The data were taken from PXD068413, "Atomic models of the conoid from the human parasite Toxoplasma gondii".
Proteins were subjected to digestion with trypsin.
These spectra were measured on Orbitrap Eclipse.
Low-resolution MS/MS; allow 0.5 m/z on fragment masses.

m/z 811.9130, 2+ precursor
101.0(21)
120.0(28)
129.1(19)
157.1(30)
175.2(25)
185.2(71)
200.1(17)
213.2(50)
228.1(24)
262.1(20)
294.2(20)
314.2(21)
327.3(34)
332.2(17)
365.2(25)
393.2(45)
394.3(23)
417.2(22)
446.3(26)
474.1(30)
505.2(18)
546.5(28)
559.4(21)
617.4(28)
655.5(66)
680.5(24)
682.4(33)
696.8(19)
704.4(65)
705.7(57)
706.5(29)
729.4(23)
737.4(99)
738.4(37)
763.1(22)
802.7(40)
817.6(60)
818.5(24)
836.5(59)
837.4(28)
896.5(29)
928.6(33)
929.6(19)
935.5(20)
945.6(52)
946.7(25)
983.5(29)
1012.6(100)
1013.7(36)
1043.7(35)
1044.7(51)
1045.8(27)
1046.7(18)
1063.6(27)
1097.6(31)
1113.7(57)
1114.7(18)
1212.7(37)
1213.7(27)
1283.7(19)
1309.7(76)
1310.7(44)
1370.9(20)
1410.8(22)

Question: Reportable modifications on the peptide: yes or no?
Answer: Modifications to report: none.

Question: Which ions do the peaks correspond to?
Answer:
m/z 175.2: y1 +R
m/z 446.3: y4 +EAA
m/z 680.5: y6 +FS
m/z 737.4: y7 +G
m/z 836.5: y8 +V
m/z 983.5: y9 +F
m/z 1097.6: y10 +N
m/z 1212.7: y11 +D
m/z 1309.7: y12 +P
m/z 655.5: y12++
m/z 1410.8: y13 +T
m/z 213.2: b2 +LV
m/z 314.2: b3 +T
m/z 157.1: y1-H2O
m/z 393.2: b4-H2O
m/z 185.2: a2
m/z 802.7: parent-H2O++
m/z 120.0: F immonium
m/z 738.4: y7 iso1
m/z 837.4: y8 iso1
m/z 1213.7: y11 iso1
m/z 1310.7: y12 iso1

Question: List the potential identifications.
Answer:
- LVTPDNFVGFSEAAR (0.99)

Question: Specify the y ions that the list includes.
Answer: y1, y4, y6, y7, y8, y9, y10, y11, y12 and y13.

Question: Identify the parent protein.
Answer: Vesicle-fusing ATPase (TGME49_318510, A0A125YPA6), residues 566 to 580.

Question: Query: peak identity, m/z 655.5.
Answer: The m/z 655.5 peak is y12++, meaning the last 12 residues (PDNFVGFSEAAR), charge 2+.